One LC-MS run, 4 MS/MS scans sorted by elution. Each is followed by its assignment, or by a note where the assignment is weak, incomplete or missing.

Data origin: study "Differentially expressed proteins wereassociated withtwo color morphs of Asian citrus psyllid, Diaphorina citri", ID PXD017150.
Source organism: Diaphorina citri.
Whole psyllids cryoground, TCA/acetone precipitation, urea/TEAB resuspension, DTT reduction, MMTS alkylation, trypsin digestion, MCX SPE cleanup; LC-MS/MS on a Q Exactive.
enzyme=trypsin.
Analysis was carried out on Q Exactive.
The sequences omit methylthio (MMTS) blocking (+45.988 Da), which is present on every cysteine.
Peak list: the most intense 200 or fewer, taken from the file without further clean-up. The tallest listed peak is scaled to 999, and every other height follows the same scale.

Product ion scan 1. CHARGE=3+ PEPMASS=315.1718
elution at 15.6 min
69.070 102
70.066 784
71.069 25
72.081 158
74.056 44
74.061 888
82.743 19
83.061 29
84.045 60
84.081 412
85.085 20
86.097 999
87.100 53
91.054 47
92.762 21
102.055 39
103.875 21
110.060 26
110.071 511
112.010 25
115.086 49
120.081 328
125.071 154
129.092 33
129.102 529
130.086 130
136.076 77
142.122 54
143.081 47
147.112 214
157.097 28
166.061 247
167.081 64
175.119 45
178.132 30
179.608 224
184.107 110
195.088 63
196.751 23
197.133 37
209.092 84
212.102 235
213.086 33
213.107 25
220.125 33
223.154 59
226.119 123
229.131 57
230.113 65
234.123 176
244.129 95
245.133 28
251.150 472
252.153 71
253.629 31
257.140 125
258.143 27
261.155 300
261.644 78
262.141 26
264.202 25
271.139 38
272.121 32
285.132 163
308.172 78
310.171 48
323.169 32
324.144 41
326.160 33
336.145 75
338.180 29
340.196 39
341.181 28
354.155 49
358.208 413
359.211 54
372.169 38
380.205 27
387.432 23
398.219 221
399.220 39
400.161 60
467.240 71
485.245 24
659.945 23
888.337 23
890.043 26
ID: KKSDSHNK
Confidence: weak
Precursor neutral mass: 942.494 Da
Explained peaks: 147.112: y1 | 74.061: y1²⁺ | 261.155: y2 | 398.219: y3 | 485.245: y4 | 129.102: b2²⁺ | 130.086: y1-NH3 | 244.129: y2-NH3 | 380.205: y3-H2O | 467.240: y4-H2O | 234.123: y4-H2O²⁺ | 84.081: K-NH3 immonium | 110.071: H immonium | 85.085: K-NH3 immonium isotope | 245.133: y2-NH3 isotope | 399.220: y3 isotope

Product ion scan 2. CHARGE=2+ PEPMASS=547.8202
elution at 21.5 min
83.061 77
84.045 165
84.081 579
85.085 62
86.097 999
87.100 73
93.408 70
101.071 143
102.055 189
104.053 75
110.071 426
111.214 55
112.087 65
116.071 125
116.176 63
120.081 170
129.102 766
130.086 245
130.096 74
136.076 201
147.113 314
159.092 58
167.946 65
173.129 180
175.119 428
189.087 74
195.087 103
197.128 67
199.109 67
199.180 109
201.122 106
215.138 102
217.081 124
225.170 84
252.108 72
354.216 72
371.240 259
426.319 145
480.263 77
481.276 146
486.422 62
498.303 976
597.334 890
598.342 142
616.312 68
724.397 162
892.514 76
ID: RLIDPEPVR
Confidence: very weak
Precursor neutral mass: 1093.626 Da
Explained peaks: 175.119: y1 | 371.240: y3 | 597.334: y5 | 498.303: b4 | 724.397: b6 | 354.216: y3-NH3 | 481.276: b4-NH3 | 197.128: int. PV | 84.045: E-H2O immonium | 86.097: L/I immonium | 102.055: E immonium | 112.087: R-NH3 immonium | 87.100: L/I immonium isotope | 598.342: y5 isotope

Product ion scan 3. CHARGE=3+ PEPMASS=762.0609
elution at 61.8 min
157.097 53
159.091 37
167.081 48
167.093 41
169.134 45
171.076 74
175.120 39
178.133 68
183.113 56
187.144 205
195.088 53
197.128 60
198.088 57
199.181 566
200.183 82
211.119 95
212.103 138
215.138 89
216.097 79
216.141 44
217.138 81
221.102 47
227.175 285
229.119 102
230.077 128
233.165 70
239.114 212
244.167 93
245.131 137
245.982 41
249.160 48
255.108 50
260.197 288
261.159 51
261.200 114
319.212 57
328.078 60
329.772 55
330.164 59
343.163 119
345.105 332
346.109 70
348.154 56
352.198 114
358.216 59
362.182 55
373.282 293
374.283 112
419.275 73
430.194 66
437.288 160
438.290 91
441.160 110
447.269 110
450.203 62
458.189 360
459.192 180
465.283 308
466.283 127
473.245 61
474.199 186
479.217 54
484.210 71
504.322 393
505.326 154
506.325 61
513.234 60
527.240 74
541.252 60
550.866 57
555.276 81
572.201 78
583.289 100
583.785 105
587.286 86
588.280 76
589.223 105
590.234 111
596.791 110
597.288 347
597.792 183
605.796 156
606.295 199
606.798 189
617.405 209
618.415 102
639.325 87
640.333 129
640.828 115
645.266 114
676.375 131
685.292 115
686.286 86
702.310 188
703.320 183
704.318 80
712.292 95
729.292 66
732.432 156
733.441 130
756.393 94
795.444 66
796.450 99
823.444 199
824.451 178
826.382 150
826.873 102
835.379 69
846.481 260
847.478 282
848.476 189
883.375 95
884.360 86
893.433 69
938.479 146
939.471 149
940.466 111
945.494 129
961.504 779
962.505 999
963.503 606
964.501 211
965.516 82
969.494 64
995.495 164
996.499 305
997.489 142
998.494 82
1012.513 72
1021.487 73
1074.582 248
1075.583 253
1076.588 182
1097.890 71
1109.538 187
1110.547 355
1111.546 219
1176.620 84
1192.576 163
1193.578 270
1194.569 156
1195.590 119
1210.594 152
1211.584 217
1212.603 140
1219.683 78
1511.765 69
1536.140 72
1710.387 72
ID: not identified
Precursor neutral mass: 2283.161 Da

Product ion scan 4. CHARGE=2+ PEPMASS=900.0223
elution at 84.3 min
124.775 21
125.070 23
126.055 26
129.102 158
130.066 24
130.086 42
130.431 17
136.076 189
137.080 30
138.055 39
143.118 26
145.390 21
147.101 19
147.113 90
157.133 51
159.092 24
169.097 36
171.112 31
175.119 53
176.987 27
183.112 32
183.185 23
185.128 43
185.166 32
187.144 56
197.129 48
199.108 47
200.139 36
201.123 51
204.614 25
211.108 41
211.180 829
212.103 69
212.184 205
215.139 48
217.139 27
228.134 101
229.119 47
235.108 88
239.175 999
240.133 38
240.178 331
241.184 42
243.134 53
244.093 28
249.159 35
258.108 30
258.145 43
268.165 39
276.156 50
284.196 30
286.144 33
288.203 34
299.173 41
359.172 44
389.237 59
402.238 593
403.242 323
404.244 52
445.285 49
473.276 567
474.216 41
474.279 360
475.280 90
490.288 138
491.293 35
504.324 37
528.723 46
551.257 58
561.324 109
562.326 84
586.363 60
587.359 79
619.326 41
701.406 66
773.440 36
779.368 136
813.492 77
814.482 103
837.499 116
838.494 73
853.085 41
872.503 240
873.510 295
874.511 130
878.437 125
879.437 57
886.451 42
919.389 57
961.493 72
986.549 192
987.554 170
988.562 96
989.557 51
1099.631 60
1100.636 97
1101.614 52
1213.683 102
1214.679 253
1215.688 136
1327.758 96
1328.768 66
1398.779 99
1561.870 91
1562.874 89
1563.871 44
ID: unidentified
Precursor neutral mass: 1798.030 Da